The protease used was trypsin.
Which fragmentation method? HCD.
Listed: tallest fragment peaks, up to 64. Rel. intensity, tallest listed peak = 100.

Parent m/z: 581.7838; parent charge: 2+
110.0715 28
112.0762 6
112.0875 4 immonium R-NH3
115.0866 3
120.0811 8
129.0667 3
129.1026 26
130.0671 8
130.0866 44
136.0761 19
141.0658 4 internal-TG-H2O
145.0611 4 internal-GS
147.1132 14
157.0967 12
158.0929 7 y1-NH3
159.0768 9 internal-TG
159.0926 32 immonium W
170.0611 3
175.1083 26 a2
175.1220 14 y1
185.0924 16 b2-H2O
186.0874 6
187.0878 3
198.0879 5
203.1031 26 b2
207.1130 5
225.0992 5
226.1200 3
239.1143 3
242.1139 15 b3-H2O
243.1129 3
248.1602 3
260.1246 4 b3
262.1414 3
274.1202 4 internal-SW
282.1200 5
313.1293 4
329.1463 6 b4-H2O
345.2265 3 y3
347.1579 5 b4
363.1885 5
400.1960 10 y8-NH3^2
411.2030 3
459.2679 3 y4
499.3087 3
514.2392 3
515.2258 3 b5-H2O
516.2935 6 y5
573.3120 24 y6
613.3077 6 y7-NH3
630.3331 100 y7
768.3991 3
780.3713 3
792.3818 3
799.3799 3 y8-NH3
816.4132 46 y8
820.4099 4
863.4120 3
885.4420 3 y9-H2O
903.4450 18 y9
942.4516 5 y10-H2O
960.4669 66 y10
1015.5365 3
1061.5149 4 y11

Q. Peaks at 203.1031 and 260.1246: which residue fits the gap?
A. Gap 57.0215: glycine (G), residue mass 57.0215.

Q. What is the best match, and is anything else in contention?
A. TTGSWGGGNGIR
Certainty: 99%

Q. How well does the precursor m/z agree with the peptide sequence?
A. The computed m/z is 581.7836; the error is therefore +0.3 ppm.

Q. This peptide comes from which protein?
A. Dirigent protein (ver2, O80370), residues 208 to 219.